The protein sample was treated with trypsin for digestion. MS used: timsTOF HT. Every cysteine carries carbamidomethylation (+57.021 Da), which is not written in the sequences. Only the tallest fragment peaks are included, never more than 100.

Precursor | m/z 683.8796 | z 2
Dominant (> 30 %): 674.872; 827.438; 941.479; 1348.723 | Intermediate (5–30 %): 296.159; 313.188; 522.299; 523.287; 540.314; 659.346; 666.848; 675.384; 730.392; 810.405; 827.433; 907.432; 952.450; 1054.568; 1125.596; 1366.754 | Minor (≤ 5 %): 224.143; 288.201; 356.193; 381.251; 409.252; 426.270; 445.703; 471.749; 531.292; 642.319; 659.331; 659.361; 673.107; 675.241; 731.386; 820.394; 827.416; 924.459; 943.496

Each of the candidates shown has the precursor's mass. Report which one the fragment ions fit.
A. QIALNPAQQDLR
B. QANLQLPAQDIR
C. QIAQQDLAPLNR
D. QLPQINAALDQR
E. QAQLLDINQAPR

Candidate A: QIALNPAQQDLR.

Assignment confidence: near certain, 99%
Fragment assignments:
288.20,y2
531.29,y4
659.35,y5
730.39,y6
827.44,y7
941.48,y8
1054.57,y9
1125.60,y10
313.19,b3
426.27,b4
540.31,b5
642.32,y5-NH3
810.41,y7-NH3
924.46,y8-NH3
224.14,b2-H2O
296.16,b3-NH3
522.30,b5-H2O
523.29,b5-NH3
674.87,p-H2O 2+